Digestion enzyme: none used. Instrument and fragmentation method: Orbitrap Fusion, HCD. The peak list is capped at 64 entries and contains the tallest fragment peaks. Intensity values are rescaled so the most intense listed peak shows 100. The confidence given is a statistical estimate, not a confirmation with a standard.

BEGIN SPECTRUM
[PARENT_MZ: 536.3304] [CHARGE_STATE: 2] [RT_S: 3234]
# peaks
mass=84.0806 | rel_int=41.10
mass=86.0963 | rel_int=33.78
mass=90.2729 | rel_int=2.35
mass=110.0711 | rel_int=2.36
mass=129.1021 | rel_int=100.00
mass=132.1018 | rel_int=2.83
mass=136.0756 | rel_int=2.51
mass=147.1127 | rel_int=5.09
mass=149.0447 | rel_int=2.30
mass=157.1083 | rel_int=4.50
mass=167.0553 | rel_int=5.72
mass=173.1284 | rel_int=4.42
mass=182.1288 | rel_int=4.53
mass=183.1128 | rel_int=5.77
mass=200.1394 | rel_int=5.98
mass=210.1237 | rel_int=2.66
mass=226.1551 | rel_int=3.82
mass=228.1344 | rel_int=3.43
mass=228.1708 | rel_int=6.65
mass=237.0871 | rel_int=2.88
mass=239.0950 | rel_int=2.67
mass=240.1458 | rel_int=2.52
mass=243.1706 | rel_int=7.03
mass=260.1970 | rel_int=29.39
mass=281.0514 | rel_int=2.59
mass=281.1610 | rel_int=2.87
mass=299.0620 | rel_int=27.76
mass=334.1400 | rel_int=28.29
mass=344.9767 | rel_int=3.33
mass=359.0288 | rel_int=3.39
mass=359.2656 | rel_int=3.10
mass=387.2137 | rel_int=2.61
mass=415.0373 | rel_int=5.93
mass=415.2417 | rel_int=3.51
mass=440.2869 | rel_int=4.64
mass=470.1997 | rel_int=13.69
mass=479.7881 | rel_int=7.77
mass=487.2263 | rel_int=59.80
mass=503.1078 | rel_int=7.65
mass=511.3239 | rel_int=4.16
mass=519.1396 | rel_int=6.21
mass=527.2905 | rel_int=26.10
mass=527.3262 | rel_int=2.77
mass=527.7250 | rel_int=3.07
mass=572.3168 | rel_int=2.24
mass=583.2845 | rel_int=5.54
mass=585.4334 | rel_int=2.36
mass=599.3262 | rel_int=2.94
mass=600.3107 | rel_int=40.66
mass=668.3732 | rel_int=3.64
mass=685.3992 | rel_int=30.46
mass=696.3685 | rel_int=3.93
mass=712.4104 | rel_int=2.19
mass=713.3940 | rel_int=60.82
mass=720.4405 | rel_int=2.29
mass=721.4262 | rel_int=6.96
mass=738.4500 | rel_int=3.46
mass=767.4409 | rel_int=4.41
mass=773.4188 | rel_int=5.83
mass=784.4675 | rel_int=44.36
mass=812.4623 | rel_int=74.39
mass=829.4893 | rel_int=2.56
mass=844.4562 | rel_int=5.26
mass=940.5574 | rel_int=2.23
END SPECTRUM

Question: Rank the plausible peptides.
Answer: RQSDLLVKL
How sure: 0.99

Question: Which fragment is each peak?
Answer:
imm(K-NH3)	84.0806
imm(L/I)	86.0963
y1	132.1018
internal VK	228.1708
y2-NH3	243.1706
y2	260.1970
y3	359.2656
b4-NH3	470.1997
b4	487.2263
prec-H2O++	527.3262
a5	572.3168
b5-NH3	583.2845
y5	585.4334
b5	600.3107
a6	685.3992
b6-NH3	696.3685
b6	713.3940
a7	784.4675
b7	812.4623
b8	940.5574

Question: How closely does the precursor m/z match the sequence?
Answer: Using the theoretical m/z of 536.3297, one obtains an error of +1.4 ppm.

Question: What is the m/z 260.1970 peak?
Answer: The peak at m/z 260.1970 is y2: the last 2 residues (KL), charge 1+.

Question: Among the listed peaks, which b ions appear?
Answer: b4, b5, b6, b7 and b8.